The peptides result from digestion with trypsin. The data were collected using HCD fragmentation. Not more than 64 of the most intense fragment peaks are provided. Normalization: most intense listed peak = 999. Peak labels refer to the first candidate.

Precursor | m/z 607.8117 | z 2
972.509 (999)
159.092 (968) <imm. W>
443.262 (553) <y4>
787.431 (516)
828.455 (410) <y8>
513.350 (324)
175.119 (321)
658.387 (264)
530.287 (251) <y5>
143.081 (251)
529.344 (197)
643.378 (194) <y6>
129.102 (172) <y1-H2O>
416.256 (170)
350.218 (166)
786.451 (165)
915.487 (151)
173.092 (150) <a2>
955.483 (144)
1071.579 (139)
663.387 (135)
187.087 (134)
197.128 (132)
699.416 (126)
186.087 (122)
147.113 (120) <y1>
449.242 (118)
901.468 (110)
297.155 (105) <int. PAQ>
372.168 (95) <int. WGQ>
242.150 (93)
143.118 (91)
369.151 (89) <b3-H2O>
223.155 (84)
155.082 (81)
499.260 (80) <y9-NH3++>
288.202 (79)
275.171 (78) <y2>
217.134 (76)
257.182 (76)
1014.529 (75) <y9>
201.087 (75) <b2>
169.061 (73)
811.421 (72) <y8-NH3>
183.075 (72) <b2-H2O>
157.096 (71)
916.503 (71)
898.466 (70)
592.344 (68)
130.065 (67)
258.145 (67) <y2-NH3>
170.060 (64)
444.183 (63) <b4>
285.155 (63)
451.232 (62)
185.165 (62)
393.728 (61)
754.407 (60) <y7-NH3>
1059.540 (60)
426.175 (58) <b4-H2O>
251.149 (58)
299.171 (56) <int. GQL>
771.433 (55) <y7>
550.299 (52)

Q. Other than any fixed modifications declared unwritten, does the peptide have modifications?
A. Negative.

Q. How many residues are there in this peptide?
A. 11 residues long.

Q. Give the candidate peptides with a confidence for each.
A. EAWGQLSPAQK
P(correct): 0.99

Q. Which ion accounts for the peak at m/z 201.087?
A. The peak at m/z 201.087 comes from b2, that is, the first 2 residues (EA), charge 1+.

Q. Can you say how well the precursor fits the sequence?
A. The m/z calculates to 607.8118, so the error is -0.2 ppm.

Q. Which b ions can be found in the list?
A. b2 and b4.

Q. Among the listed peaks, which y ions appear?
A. y1, y2, y4, y5, y6, y7, y8 and y9.